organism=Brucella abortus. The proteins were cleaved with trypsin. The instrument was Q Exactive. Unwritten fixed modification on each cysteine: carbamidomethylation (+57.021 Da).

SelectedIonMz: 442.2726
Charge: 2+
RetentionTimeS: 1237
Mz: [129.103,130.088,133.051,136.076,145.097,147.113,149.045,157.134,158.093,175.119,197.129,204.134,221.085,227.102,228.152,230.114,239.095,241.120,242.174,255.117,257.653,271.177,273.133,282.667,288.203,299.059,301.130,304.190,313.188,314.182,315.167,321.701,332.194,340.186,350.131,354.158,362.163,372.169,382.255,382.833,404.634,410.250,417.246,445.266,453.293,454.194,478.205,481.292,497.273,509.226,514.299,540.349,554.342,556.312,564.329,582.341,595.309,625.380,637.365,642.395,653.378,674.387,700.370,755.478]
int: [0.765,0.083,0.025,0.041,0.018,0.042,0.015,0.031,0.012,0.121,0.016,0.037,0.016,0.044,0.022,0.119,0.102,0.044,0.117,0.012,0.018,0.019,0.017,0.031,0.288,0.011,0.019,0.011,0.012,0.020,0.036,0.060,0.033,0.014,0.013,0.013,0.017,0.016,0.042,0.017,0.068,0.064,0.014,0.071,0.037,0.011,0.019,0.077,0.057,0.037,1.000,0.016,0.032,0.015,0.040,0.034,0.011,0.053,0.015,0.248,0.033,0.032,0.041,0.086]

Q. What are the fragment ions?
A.
175.119  y1
288.203  y2
417.246  y3
514.299  y4
257.653  y4++
642.395  y5
321.701  y5++
755.478  y6
158.093  y1-NH3
271.177  y2-NH3
497.273  y4-NH3
313.188  y5-NH3++
227.102  int(PE)
340.186  int(PEL)

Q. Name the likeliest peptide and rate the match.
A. GALKPELR, 0.99
Another precursor seems to contribute: RPGVATATQLQGK (3+, m/z 442.92): y1 147.113, y2 204.134, y3 332.194, b4 410.250, b5 481.292, b6 582.341, b7 653.378, y6 674.387